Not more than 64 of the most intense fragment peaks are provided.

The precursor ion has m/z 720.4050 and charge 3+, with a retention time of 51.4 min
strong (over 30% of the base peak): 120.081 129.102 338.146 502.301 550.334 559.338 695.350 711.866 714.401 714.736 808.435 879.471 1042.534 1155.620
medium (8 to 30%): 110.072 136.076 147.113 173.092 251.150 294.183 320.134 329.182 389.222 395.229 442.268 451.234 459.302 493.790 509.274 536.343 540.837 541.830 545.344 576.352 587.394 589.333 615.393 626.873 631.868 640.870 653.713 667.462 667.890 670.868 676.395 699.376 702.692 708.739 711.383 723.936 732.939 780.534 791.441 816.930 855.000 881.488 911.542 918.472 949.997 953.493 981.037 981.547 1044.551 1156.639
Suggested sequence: EAHIKKPSLLYALWNTFK (confidence 0.99)
Mods: none
Monoisotopic mass: 2158.1939 Da
Intensity explained: 68%
Cleavages seen: 12 of 17
Residues whose order the peaks leave open: E1-A2, K5-L9
Assignments:
ion	m/z
immonium H	110.072
immonium F	120.081
y1-H2O	129.102
immonium Y	136.076
y1	147.113
a2	173.092
int. HI	251.150
y2	294.183
b3-H2O	320.134
b3	338.146
y3	395.229
b4	451.234
b9-H2O^2	493.790
y4	509.274
b10-H2O^2	550.334
b10^2	559.338
b11-H2O^2	631.868
b11^2	640.870
y16^3	653.713
b12-NH3^2	667.890
b12^2	676.395
y5	695.350
p-H2O^3	714.401
p-NH3^3	714.736
b13-H2O^2	723.936
b13^2	732.939
y6	808.435
y14^2	855.000
y7	879.471
y15^2	911.542
y8	1042.534
y9	1155.620

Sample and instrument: Sample details: run type: standard. Fragmentation | HCD. No biological sample was used; the peptides were synthesised.